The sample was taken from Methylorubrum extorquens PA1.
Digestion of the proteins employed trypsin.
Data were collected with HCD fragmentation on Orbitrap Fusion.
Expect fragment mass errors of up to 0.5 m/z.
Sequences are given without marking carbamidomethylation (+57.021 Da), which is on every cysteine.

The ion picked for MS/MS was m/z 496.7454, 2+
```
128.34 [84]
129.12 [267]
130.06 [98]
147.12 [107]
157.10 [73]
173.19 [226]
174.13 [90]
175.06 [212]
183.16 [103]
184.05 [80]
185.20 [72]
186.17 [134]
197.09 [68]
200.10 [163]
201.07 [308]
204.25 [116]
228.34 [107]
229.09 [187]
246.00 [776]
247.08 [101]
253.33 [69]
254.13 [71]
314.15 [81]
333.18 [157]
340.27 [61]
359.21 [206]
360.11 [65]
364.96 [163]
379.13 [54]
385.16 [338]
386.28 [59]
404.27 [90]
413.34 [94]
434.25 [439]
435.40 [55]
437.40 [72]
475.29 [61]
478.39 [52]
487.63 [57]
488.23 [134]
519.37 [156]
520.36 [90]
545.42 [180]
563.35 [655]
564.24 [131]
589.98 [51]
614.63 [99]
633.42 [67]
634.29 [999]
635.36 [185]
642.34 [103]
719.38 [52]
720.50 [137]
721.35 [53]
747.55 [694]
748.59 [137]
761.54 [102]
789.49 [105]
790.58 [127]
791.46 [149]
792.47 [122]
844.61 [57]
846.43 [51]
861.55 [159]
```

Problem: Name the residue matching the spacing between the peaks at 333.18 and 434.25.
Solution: Difference 101.07, in line with threonine (T) (residue mass 101.05).

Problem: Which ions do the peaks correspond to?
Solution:
m/z 175.06: y1 +R
m/z 333.18: y3 +GT
m/z 434.25: y4 +T
m/z 563.35: y5 +E
m/z 634.29: y6 +A
m/z 747.55: y7 +L
m/z 861.55: y8 +N
m/z 246.00: b2 +MN
m/z 359.21: b3 +L
m/z 157.10: y1-H2O
m/z 229.09: b2-NH3
m/z 642.34: b6-H2O
m/z 360.11: b3 M+1
m/z 435.40: y4 M+1
m/z 564.24: y5 M+1
m/z 635.36: y6 M+1
m/z 748.59: y7 M+1

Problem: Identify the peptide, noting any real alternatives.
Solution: MNLAETGTR (very strong)

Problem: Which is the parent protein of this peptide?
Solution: Protease (pqqE, Q49145), residues 518 to 526; it is shared, with other genes numbering 2.

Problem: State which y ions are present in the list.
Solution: y1, y3, y4, y5, y6, y7 and y8.

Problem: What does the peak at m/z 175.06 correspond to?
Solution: That's y1 at m/z 175.06, in other words the last residue (R), charge 1+.